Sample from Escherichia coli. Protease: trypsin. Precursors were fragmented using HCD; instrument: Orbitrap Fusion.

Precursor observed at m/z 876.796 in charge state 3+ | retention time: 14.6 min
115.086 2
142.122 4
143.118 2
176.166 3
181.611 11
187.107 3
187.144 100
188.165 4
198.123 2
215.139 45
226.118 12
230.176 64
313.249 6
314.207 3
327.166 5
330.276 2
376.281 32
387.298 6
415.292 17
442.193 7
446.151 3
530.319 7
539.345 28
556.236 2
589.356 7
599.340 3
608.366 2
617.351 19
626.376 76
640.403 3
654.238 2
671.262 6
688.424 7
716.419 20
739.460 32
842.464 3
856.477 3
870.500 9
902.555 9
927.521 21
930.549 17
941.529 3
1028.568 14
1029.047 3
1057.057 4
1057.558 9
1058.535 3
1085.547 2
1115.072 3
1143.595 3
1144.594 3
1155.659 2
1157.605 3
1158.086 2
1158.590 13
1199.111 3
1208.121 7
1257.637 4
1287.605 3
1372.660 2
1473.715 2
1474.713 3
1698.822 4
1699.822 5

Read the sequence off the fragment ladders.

Precursor at m/z 876.796 and 3+, hence neutral mass 2627.366 Da.

y series, read from the C-terminus, beginning at water plus a proton (19.018):
y1 376.281: +357.263 = K(+229.16)
y2 539.345: +163.064 = Y
y3 626.376: +87.031 = S
y4 739.460: +113.084 = L/I
y5 870.500: +131.040 = M
y6 927.521: +57.021 = G
y7 1028.568: +101.047 = T
y8 1143.595: +115.027 = D
y9 1257.637: +114.042 = N
y10 1372.660: +115.023 = D
y11 1473.715: +101.055 = T
y13 1698.822: +225.107 = maybe P + Q; order not shown
MH+ - last y ion: 929.55 = residues left unassigned

The b ladder begins at 1.007 (a proton) and is read from the N-terminus:
b2 215.139: +214.132 = maybe L/I + T; order not shown
b3 314.207: +99.068 = V
b(n) 930.549: +616.342 = residues left unassigned
b(n) 1155.659: +225.110 = maybe P + Q; order not shown

The steps fix {214.132}V{616.342}{225.110}TDNDTGMLSYK[TMT6plex], where a mass stands for residues that they leave open. Each L may be isoleucine.

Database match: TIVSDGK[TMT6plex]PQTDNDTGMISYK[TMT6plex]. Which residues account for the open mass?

Gap 214.132 -> TI (214.132)
Gap 616.342 -> SDGK[TMT6plex] (616.338)
Gap 225.110 -> PQ (225.111)
Calculated mass 2627.352 Da; observed 2627.366 Da.

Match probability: 99%
Assignments: 187.144 is a2 | 626.376 is y3 | 215.139 is b2 | 739.460 is y4 | 376.281 is y1 | 539.345 is y2 | 927.521 is y6 | 617.351 is int(SDGK[TMT6plex]) | 930.549 is b7 | 1028.568 is y7 | 226.118 is int(PQ) | 902.555 is a7 | 870.500 is y5 | 1057.558 is y15++ iso1 | 530.319 is int(DGK[TMT6plex]) | 442.193 is int(PQTD) | 671.262 is int(PQTDND) | 1699.822 is y13 iso1 | 327.166 is int(PQT) | 1698.822 is y13 | 1057.057 is y15++ | 1257.637 is y9 | 446.151 is int(TDND) | 187.107 is int(VS) | 1144.594 is y8 iso1 | 640.403 is int(GK[TMT6plex]PQ) | 1143.595 is y8 | 314.207 is b3 | 1474.713 is y11 iso1 | 1199.111 is y18-NH3++ | 1372.660 is y10 | 198.123 is int(PQ-CO) | 1473.715 is y11 | 556.236 is int(PQTDN) | 1155.659 is b9 | 1158.086 is y17++ | 608.366 is y3-H2O